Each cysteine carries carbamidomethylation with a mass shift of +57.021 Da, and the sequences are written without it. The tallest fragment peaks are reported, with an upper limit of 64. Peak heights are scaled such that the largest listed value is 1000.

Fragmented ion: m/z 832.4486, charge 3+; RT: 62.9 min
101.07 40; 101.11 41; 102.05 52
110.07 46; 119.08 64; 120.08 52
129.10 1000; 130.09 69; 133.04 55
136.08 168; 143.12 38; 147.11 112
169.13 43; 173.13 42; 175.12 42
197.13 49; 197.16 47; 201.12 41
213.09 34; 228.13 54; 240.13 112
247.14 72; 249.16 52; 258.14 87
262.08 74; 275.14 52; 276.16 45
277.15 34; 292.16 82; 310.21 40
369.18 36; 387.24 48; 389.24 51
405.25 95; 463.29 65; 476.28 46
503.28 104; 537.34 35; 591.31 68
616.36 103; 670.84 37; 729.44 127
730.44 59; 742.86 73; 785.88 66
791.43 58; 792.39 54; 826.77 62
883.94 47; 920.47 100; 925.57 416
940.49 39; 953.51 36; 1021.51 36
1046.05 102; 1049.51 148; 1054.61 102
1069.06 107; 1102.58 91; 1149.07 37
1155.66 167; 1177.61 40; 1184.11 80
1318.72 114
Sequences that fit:
- KYIADSLEEKYTEPVILNLEK 0.99
Modifications: none | Elemental formula: C114H183N25O37 | Monoisotopic mass: 2494.3207 Da | Protein match: Dynein axonemal heavy chain 8 (DNAH8, Q96JB1) | Location: 3879-3899 | Organism: Homo sapiens | Measured neutral mass: 2494.324 Da
Peaks accounted for:
  101.11 a1
  102.05 immonium E
  129.10 y1-H2O
  130.09 y1-NH3
  136.08 immonium Y
  147.11 y1
  169.13 internal PV-CO
  173.13 internal SL-CO
  197.13 internal PV
  201.12 internal SL
  228.13 internal LN
  249.16 internal YI-CO
  258.14 y2-H2O
  275.14 b2-NH3
  276.16 y2
  277.15 internal YI
  292.16 b2
  310.21 internal PVI
  387.24 b3-H2O
  389.24 y3
  405.25 b3
  463.29 y8^2+
  476.28 b4
  503.28 y4
  537.34 internal PVILN
  591.31 b5
  616.36 y5
  670.84 b11^2+
  729.44 y6
  785.88 b13^2+
  791.43 b7
  826.77 prec-NH3^3+
  883.94 b15^2+
  920.47 b8
  925.57 y8
  940.49 b16^2+
  1046.05 y18^2+
  1049.51 b9
  1054.61 y9
  1102.58 y19^2+
  1155.66 y10
  1177.61 b10
  1184.11 y20^2+
  1318.72 y11

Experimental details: Sample source (organism): Homo sapiens. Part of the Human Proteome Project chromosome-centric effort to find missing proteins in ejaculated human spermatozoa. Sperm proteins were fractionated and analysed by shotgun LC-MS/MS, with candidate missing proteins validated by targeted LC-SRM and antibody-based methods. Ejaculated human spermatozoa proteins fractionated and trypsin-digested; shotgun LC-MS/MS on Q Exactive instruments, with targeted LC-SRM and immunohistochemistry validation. Experimental condition: material: ejaculated spermatozoa. Digestion of the proteins employed trypsin. Tandem mass spectra were obtained by HCD.